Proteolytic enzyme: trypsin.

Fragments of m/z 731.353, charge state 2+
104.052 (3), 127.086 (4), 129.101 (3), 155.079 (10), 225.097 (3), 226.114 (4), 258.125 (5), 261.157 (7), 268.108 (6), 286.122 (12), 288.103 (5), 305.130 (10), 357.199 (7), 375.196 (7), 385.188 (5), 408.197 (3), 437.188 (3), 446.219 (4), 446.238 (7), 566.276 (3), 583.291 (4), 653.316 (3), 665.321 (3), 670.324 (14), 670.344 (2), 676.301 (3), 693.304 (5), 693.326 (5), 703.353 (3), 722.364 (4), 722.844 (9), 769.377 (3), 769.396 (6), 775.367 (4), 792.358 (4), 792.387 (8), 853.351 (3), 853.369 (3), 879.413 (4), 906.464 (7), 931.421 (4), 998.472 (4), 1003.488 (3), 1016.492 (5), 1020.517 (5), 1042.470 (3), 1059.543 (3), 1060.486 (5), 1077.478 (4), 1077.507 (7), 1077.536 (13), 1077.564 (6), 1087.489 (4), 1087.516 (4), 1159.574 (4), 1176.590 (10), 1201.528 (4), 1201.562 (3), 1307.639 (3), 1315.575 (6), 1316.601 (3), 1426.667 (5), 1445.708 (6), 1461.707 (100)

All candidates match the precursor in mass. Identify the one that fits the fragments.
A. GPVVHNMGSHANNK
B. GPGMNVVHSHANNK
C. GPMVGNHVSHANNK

Answer: C

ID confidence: near certain
Ion assignments: Imm-M (104.052) | a2 (127.086) | y1-H2O (129.101) | b2 (155.079) | int(SH) (225.097) | a3 (258.125) | y2 (261.157) | b3-H2O (268.108) | b3 (286.122) | a4 (357.199) | y3 (375.196) | b4 (385.188) | int(VGNH) (408.197) | int(HANN) (437.188) | y4 (446.238) | y5-NH3 (566.276) | y5 (583.291) | a7 (665.321) | y6 (670.324) | b7 (693.304) | prec-H2O++ (722.364) | prec-NH3++ (722.844) | y7 (769.396) | b8-NH3 (775.367) | b8 (792.387) | b9 (879.413) | y8 (906.464) | b10-H2O (998.472) | y9-NH3 (1003.488) | b10 (1016.492) | y9 (1020.517) | y10-NH3 (1060.486) | y10 (1077.507) | b11 (1087.516) | y11-NH3 (1159.574) | y11 (1176.590) | b12 (1201.562) | y12 (1307.639) | b13 (1315.575) | prec (1461.707)